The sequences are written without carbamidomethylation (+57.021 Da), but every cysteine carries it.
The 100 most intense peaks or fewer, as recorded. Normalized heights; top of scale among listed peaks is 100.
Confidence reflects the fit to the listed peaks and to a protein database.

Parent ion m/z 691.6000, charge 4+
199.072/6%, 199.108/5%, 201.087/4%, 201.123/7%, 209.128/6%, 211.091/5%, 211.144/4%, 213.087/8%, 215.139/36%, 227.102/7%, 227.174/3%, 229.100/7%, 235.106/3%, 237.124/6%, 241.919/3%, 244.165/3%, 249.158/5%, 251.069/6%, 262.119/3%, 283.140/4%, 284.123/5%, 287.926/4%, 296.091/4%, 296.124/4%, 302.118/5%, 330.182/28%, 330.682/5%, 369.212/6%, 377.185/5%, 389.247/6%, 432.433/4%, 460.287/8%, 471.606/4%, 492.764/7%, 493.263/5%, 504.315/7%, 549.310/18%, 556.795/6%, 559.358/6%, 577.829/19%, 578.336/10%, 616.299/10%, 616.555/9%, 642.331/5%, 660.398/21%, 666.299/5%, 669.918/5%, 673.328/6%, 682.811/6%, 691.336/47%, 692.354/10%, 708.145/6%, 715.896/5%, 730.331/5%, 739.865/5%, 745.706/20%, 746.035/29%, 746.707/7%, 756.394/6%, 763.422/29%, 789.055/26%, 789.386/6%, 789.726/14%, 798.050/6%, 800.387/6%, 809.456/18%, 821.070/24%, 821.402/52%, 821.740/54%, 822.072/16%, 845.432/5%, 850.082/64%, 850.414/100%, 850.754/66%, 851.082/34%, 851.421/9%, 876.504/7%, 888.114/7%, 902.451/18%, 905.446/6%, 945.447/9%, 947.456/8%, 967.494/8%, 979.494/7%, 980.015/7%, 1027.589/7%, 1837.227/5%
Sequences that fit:
1) TLSPEFNERFEWELPLDEAQRR with an M+1 precursor	probable
Mods: none
Formula: C123H184N34O39
Explained intensity: 51%
Bond coverage: 6 of 21
Source protein: Extended synaptotagmin-1 (ESYT1, Q9BSJ8)
Taxon: Homo sapiens
Stretches of unproven order: T1-L2, P4-E5, F6-E13, P15-D17, E18-R22
Peaks accounted for:
| m/z | ion |
|---|---|
| 215.139 | b2 |
| 330.182 | y5++ |
| 330.682 | y5++ iso1 |
| 492.764 | y8++ |
| 493.263 | y8++ iso1 |
| 549.310 | y9++ |
| 642.331 | y5-NH3 |
| 745.706 | y17+++ |
| 746.035 | y17+++ iso1 |
| 821.070 | y19+++ |
| 821.402 | y19+++ iso1 |
| 821.740 | y19+++ iso2 |
| 822.072 | y19+++ iso3 |
| 850.082 | y20+++ |
| 850.414 | y20+++ iso1 |
| 850.754 | y20+++ iso2 |
| 851.082 | y20+++ iso3 |
| 967.494 | y8-NH3 |

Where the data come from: This one is from Homo sapiens. Sample details: material: colon mucosa biopsy (sigmoid); clinical group: healthy control; method: nanoLC C18, Q Exactive Plus, positive DDA, label-free. Proteins were cut into peptides with trypsin. The fragments were produced by HCD.